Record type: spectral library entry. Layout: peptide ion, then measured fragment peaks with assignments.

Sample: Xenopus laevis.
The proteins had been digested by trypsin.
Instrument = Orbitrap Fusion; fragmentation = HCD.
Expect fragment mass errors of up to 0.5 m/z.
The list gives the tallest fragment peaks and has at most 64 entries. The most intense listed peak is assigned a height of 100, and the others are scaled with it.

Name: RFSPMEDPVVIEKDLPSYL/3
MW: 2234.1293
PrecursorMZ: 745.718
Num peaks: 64
129.0 23 a1
130.0 13
132.1 15 y1
136.0 100 imm(Y)
157.2 20
185.1 25
230.6 9
244.2 19
244.9 9
295.2 24 y2
296.2 9
328.1 7
330.1 8
348.2 11
355.0 8
391.2 10 b3
401.4 10
432.2 19 b7++
479.3 33 y4
480.6 26 b8++
481.2 11
486.2 11
517.9 9
523.4 8
551.1 8
586.2 8
599.2 15
616.3 9
619.2 22 b5
631.2 8
648.3 9
669.4 10
698.3 17
748.3 23 b6
749.3 15
783.3 12
791.4 9
813.4 15 b14-H2O++
822.6 53 b14++
863.3 77 b7
864.2 46 b7 isotope
879.2 22 b15++
880.0 16
928.3 12
929.7 9
931.9 11
952.1 10
962.5 16
971.1 10 b17++
1031.3 15
1032.3 10
1059.3 32 b9
1060.4 37
1061.5 12
1077.6 13 y9
1158.5 33 b10
1159.5 36
1160.5 11
1176.5 10 y10
1177.5 10
1271.6 14 b11
1272.5 12 b11 isotope
1400.6 10 b12
1401.5 9 b12 isotope
Probability correct: 99%

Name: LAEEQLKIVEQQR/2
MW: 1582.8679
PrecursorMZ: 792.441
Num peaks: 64
129.1 54
130.1 13
136.0 8
147.1 7
175.2 12
185.1 16 b2
258.1 10
259.0 10
271.0 10
291.1 16
296.2 51 b3-H2O
297.3 10
324.1 64
325.0 17
357.0 13
362.2 12
369.1 11
386.2 14
416.5 9
428.9 18
430.0 9
443.2 14 b4
454.3 7 b8-H2O++
458.1 8
554.0 15
560.2 17 y4
562.4 11 y9-H2O++
572.2 12
574.2 76
575.1 11
606.3 19
636.1 22
659.3 27 y5
660.3 28
677.3 42
678.2 20
772.3 59 y6
773.4 20 y6 isotope
775.3 21
813.6 9
815.4 7
839.9 10
880.3 8
884.2 6
886.5 8
900.4 35 y7
901.5 15 y7 isotope
908.4 9 b8-NH3
925.4 14 b8
969.8 10
979.3 13
1013.5 29 y8
1014.5 11 y8 isotope
1024.5 7 b9
1052.0 8
1070.4 11
1091.6 7
1130.4 9
1141.5 15 y9
1142.5 10 y9 isotope
1259.5 100
1260.5 54
1261.6 18
1271.7 6
Probability correct: 99%

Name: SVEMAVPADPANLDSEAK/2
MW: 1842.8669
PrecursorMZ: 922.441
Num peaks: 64
136.1 2
159.0 7 a2
169.1 2 b2-H2O
187.1 9 b2
203.1 4
240.1 3
244.1 3
261.0 3
284.2 5
298.1 4 b3-H2O
314.0 4
316.1 18 b3
332.0 9
371.2 5
383.1 3
387.1 6
401.1 6
429.1 10 b4-H2O
447.1 9 b4
473.1 4
486.1 4
490.2 5 a5
500.1 28 b5-H2O
501.1 6
511.2 4
518.1 22 b5
519.1 6 b5 isotope
599.2 4 b6-H2O
614.4 6 y12++
617.3 4 b6
662.3 5 y6
663.4 2 y6 isotope
664.1 2
679.2 5
727.3 2
759.3 2 y7-NH3
776.3 4 y7
794.3 6
795.2 3
893.3 2
894.5 3
926.5 2 y9-H2O
944.4 45 y9
945.3 19 y9 isotope
946.2 3
985.0 3
1010.3 4
1059.4 6 y10
1060.4 3 y10 isotope
1061.5 3
1081.3 3
1082.3 2
1115.9 3
1130.4 2 y11
1209.5 4 y12-H2O
1210.5 6 y12-NH3
1226.9 2
1227.5 100 y12
1228.5 61 y12 isotope
1229.5 7
1326.5 9 y13
1327.6 7 y13 isotope
1397.6 4 y14
1398.7 2 y14 isotope
Probability correct: 99%

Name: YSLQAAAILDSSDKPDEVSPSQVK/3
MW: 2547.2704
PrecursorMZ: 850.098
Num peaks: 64
129.1 71 y1-H2O
130.2 26
136.0 75 imm(Y)
171.1 21
175.1 28
223.1 24 a2
225.0 23
229.2 25
244.2 45
246.1 25 y2
251.0 33 b2
301.1 18
325.2 23
327.2 24
342.2 22
346.2 50 b3-H2O
372.1 20
461.9 26
471.3 23
489.9 17
506.8 19
527.2 29
535.5 38
536.2 19
558.2 40 y5
580.3 21
634.0 21
645.2 46 y6
646.3 25 y6 isotope
650.5 18
678.3 21
682.7 21
723.3 22 b14-H2O++ or y21-H2O+++
737.3 22
752.0 34 y14++
771.2 35
772.2 22
777.1 22
823.5 22
832.3 22
841.5 31
866.0 72 y16++
923.1 35
928.5 36
958.1 75 y18++
969.7 26
976.2 31
993.8 74 y19++
1029.1 100 y20++
1075.4 58
1084.4 54
1085.6 92 y10
1092.8 31
1093.5 43 y21++
1159.2 28
1174.5 23
1193.2 19 y23++
1286.7 21
1288.2 18
1300.6 20
1352.4 24
1358.7 19
1375.7 25
1415.1 21
Probability correct: 99%